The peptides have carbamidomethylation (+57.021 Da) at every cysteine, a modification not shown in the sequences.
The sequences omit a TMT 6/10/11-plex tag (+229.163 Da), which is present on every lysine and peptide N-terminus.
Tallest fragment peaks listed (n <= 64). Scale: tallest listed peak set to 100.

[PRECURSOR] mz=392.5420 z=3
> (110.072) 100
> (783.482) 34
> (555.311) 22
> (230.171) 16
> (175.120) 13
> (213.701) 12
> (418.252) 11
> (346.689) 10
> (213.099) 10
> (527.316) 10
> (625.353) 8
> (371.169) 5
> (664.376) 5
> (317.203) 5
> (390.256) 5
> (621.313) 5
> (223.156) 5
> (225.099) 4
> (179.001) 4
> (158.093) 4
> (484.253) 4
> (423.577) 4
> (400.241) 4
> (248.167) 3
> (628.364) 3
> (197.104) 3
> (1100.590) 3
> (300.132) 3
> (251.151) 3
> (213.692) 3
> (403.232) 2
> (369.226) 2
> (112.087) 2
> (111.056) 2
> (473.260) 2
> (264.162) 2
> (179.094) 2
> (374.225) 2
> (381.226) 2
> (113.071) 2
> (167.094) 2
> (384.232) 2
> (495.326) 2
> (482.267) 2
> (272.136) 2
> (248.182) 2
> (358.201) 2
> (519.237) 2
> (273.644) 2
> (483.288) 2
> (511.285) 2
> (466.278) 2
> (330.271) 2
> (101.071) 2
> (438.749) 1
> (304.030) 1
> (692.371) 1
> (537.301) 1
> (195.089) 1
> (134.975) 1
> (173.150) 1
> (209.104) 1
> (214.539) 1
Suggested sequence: STHHLASHG
Confidence: high
Alternatives: none in contention
Modified residues: only the fixed ones | Theoretical neutral mass: 1174.6046 Da | Explained intensity: 64% | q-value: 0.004 | Precursor neutral mass: 1174.604 Da | Stretches of unproven order: none
Annotated peaks:
213.099,y2
300.132,y3
371.169,y4
484.253,y5
621.313,y6
317.203,b1
418.252,b2
555.311,b3
692.371,b4
346.689,b4++
403.232,b5++
438.749,b6++
482.267,b7++
1100.590,b8
195.089,y2-H2O
400.241,b2-H2O
537.301,b3-H2O
473.260,b7-H2O++
390.256,a2
527.316,a3
664.376,a4
197.104,internal SH-CO
223.156,internal HL-CO
225.099,internal SH
251.151,internal HL
110.072,imm(H)
230.171,tag ion

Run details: Sampled organism(s): Homo sapiens. Experimental condition: material: esophageal biopsy; multiplexed: Barrett's esophagus, paired adjacent normal and non-Barrett's control biopsies. Digestion: trypsin. Data acquired on Q Exactive HF-X. Multiply charged fragments may be listed at their singly charged m/z, since the data were charge-deconvoluted.